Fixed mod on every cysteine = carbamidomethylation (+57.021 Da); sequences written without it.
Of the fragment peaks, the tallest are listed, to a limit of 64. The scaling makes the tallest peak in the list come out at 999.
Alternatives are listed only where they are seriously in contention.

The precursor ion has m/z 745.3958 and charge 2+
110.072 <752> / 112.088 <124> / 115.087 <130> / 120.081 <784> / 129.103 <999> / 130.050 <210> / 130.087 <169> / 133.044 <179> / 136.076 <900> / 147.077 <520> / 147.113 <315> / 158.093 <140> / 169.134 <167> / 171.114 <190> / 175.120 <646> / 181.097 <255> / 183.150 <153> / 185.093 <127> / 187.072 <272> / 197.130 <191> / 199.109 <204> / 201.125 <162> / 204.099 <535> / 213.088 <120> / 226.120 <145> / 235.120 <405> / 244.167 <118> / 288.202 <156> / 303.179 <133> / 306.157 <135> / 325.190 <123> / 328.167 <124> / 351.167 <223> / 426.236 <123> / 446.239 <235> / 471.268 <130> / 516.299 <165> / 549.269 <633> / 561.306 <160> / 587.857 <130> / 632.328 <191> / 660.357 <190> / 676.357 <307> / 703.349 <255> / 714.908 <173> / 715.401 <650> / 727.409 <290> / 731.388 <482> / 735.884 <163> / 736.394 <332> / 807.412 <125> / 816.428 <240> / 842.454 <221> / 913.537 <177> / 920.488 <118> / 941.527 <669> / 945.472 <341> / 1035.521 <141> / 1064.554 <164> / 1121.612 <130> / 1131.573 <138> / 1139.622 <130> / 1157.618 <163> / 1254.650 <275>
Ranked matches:
1) VPTQPHAPIPTFGQ (0.98)
Formula: C69H104N18O19
Calculated monoisotopic mass: 1488.7725 Da
Precursor error: +3.0 ppm
Source protein: Laminin subunit alpha-3 (LAMA3, Q16787)
Location: 2611-2624
Neutral mass: 1488.777 Da
Stretches of unproven order: V1-P2, T3-Q4, P5-H6, P8-I9, P10-T11
Fragment matches:
110.072  immonium H
120.081  immonium F
130.050  y1-NH3
147.077  y1
169.134  a2
187.072  y2-NH3
197.130  b2
204.099  y2
306.157  int PHA
351.167  y3
426.236  b4
471.268  b9 2+
516.299  int PHAPI
549.269  y5
561.306  b11-H2O 2+
660.357  b6
731.388  b7
736.394  prec-H2O 2+
913.537  a9
941.527  b9
1064.554  y10
1121.612  b11-H2O
1139.622  b11

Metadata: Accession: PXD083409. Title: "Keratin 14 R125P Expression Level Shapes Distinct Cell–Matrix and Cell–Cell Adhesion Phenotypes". The sample was prepared from Homo sapiens. The sample: material: integrin adhesion complexes from keratinocytes; time: 72 h culture; extract: DTBP-crosslinked integrin adhesion complex isolation, in-gel trypsin digestion. Cleaved with trypsin. Analysis was carried out on Q Exactive HF.